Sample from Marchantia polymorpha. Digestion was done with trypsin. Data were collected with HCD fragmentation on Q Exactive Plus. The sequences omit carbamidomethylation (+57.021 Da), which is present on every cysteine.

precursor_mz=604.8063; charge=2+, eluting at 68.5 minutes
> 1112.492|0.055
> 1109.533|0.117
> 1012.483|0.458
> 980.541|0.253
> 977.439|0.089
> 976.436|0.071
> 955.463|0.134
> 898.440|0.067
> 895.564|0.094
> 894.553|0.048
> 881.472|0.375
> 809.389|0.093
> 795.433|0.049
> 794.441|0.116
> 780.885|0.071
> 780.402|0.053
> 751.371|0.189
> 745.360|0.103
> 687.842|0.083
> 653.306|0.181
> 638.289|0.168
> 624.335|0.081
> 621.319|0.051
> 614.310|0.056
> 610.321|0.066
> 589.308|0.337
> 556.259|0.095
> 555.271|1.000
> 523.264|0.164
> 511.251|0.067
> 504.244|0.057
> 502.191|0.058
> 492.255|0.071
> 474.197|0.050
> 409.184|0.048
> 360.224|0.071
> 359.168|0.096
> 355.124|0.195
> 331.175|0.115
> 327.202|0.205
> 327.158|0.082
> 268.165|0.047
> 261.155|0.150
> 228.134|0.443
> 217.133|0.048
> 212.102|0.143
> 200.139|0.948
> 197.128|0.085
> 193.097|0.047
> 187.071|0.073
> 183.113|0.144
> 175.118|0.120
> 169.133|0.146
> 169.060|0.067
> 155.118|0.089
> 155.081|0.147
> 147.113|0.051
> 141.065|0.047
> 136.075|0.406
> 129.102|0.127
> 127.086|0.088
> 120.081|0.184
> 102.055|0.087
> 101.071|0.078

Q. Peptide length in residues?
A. 11 residues.

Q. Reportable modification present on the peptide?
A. The answer is no.

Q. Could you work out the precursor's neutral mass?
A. Using (m/z − 1.00728) × 2, the mass is 1207.598 Da.

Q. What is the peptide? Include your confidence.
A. VPGGFLDNAYR
Estimated confidence: 99%
Runners-up: -

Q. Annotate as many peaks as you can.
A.
m/z 555.271: y10^2
m/z 1012.483: y9
m/z 136.075: imm(Y)
m/z 751.371: y6
m/z 120.081: imm(F)
m/z 638.289: y5
m/z 523.264: y4
m/z 169.133: a2
m/z 212.102: int(PGG)
m/z 955.463: y8
m/z 175.118: y1
m/z 1109.533: y10
m/z 359.168: int(PGGF)
m/z 197.128: b2
m/z 898.440: y7
Likely co-fragmented peptide: NLVSGLTYVNK [z=2] - y1 147.113, b2 228.134, y2 261.155, b3 327.202, y3 360.224, y5 624.335, y7 794.441, y8 881.472, y9 980.541